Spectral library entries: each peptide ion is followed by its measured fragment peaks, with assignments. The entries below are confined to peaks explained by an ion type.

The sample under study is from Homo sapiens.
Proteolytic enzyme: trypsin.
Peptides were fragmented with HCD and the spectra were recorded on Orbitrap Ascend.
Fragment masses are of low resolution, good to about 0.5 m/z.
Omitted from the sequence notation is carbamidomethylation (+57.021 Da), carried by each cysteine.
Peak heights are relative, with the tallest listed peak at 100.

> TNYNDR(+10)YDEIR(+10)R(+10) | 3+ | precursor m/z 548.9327
> m/z 185.1 (46) (y1)
> m/z 216.1 (27) (b2)
> m/z 232.5 (54) (y3^2+)
> m/z 297.1 (54) (y4^2+)
> m/z 515.2 (38) (y11^3+)
> m/z 518.9 (35) (y7^2+)
> m/z 543.2 (100) (parent-H2O^3+)
> m/z 593.4 (13) (y4)
> m/z 624.9 (29) (y9-H2O^2+)
> m/z 633.8 (27) (y9^2+)
> m/z 706.3 (61) (y10-H2O^2+)
> m/z 715.4 (44) (y10^2+)
> m/z 731.0 (20) (b11^2+)
> m/z 763.5 (38) (y11-H2O^2+)
> m/z 772.3 (23) (y11^2+)
> m/z 1052.4 (31) (b8)
> m/z 1181.5 (17) (b9)
Probability: 99%

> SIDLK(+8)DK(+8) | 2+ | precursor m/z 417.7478
> m/z 137.1 (37) (y1-H2O)
> m/z 155.1 (7) (y1)
> m/z 173.1 (100) (a2)
> m/z 201.1 (19) (b2)
> m/z 252.1 (7) (y2-H2O)
> m/z 270.1 (15) (y2)
> m/z 316.1 (5) (b3)
> m/z 388.2 (5) (y3-H2O)
> m/z 406.2 (11) (y3)
> m/z 519.4 (14) (y4)
> m/z 616.4 (7) (y5-H2O)
> m/z 634.4 (70) (y5)
> m/z 635.4 (7) (y5 M+1)
Probability: 99%

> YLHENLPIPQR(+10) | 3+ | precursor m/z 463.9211
> m/z 136.1 (8) (imm. Y)
> m/z 185.1 (20) (y1)
> m/z 249.1 (6) (a2)
> m/z 313.2 (9) (y2)
> m/z 392.2 (14) (y3-H2O)
> m/z 410.3 (100) (y3)
> m/z 411.4 (9) (y3 M+1)
> m/z 414.2 (10) (b3)
> m/z 434.2 (9) (b7^2+)
> m/z 523.3 (9) (y4)
> m/z 543.3 (13) (b4)
> m/z 620.4 (43) (y5)
> m/z 657.4 (29) (b5)
> m/z 770.5 (50) (b6)
Probability: 99%

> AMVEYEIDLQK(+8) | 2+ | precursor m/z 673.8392
> m/z 136.1 (11) (imm. Y)
> m/z 155.1 (8) (y1)
> m/z 175.0 (65) (a2)
> m/z 203.1 (59) (b2)
> m/z 265.1 (16) (y2-H2O)
> m/z 283.1 (11) (y2)
> m/z 302.2 (17) (b3)
> m/z 396.2 (21) (y3)
> m/z 511.3 (32) (y4)
> m/z 606.4 (8) (y5-H2O)
> m/z 624.5 (31) (y5)
> m/z 723.5 (9) (b6)
> m/z 753.5 (34) (y6)
> m/z 916.6 (100) (y7)
> m/z 951.5 (9) (b8)
> m/z 1027.6 (19) (y8-H2O)
> m/z 1045.6 (68) (y8)
> m/z 1144.6 (47) (y9)
Probability: 99%

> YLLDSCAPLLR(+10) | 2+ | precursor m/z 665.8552
> m/z 185.1 (13) (y1)
> m/z 249.1 (79) (a2)
> m/z 277.1 (32) (b2)
> m/z 490.4 (10) (y4-H2O)
> m/z 508.3 (26) (y4)
> m/z 579.4 (23) (y5)
> m/z 739.5 (23) (y6)
> m/z 826.5 (61) (y7)
> m/z 923.5 (5) (y8-H2O)
> m/z 941.5 (85) (y8)
> m/z 1036.6 (5) (y9-H2O)
> m/z 1054.7 (100) (y9)
> m/z 1167.7 (5) (y10)
Probability: 99%

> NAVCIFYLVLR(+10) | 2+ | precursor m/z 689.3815
> m/z 136.1 (29) (imm. Y)
> m/z 185.1 (90) (y1)
> m/z 285.1 (35) (b3)
> m/z 298.2 (67) (y2)
> m/z 673.4 (36) (y5)
> m/z 820.5 (70) (y6)
> m/z 933.6 (55) (y7)
> m/z 1093.7 (100) (y8)
> m/z 1175.7 (28) (b10-H2O or y9-NH3)
> m/z 1192.7 (31) (y9)
Probability: 99%